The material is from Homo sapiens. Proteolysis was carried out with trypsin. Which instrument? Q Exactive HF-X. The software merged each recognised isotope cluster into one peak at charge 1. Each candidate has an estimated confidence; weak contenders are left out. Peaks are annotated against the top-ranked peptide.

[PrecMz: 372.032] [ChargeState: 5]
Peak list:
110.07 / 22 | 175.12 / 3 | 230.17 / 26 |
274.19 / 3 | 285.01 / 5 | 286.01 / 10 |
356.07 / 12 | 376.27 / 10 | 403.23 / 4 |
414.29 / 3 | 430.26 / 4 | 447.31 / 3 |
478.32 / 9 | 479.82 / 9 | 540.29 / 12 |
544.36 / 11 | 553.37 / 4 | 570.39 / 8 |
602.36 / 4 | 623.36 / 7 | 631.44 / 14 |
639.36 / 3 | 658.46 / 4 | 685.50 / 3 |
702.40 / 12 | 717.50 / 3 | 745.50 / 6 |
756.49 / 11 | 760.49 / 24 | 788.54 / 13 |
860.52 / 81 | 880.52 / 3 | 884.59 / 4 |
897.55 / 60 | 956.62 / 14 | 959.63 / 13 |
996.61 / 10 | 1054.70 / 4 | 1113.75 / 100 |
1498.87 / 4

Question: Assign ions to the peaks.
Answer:
m/z 110.07: imm. H
m/z 230.17: tag ion
m/z 376.27: y1
m/z 631.44: y3
m/z 658.46: b2
m/z 717.50: a3
m/z 745.50: b3
m/z 760.49: y4
m/z 860.52: b4
m/z 880.52: y5-NH3
m/z 897.55: y5
m/z 996.61: y6

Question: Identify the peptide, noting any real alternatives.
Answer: [+229.1629]-K[+229.1629]ASDVHEVRK[+229.1629]
Probability correct: 0.99

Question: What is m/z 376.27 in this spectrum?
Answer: Identity of m/z 376.27: y1 - the last residue (K), charge 1+.

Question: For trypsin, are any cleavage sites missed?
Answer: The chain stayed uncut after K1 and R9, which makes 2.